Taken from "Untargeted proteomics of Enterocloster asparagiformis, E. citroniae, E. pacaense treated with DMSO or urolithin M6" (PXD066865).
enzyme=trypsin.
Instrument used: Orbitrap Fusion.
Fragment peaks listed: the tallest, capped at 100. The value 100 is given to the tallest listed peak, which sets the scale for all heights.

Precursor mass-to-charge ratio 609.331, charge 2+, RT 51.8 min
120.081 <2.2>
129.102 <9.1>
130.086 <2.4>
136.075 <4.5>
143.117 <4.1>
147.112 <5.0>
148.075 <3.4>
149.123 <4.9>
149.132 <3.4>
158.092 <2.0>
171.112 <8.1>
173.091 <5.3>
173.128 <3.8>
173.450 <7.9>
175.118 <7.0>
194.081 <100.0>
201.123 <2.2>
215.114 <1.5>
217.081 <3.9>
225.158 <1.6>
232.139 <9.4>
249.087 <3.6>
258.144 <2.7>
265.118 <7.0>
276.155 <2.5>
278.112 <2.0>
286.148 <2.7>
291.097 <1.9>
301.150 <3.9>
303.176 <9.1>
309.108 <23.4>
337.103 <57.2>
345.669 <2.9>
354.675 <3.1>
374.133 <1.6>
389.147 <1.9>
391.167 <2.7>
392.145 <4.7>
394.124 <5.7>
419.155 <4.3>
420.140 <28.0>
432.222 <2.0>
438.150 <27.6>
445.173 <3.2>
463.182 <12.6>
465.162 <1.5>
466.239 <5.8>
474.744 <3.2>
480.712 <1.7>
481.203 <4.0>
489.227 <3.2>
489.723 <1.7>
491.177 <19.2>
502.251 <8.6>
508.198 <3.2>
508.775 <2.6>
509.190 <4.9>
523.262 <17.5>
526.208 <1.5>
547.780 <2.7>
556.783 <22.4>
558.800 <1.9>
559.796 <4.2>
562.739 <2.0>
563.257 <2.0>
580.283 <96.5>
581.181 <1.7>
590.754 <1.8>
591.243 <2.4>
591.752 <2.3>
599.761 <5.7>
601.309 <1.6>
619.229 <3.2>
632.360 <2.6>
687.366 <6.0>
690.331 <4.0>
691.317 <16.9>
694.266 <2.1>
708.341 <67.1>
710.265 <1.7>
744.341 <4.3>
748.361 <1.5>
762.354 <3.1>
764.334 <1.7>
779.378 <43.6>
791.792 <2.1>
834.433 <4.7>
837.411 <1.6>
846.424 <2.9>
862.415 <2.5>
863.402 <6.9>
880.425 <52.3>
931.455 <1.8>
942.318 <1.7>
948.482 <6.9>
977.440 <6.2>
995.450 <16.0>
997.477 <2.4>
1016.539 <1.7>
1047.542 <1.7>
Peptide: VAVNFGKPEEK
Conf.: very likely, 90%
Could also be: none
Elemental formula: C55H88N14O17
Backbone bonds with an ion: 8 of 10
Source protein: carbamate kinase (CLOSTASPAR_03079, C0D1E1)
Protein's organism: [Clostridium] asparagiforme
Measured neutral mass: 1216.647 Da
Ion assignments: 120.081 imm. F, 129.102 y1-18, 130.086 y1-17, 143.117 a2, 147.112 y1, 171.112 b2, 258.144 y2-18, 276.155 y2, 474.744 y8^2, 502.251 y4, 559.796 y10^2, 687.366 y6, 834.433 y7, 931.455 y8-17, 948.482 y8, 1047.542 y9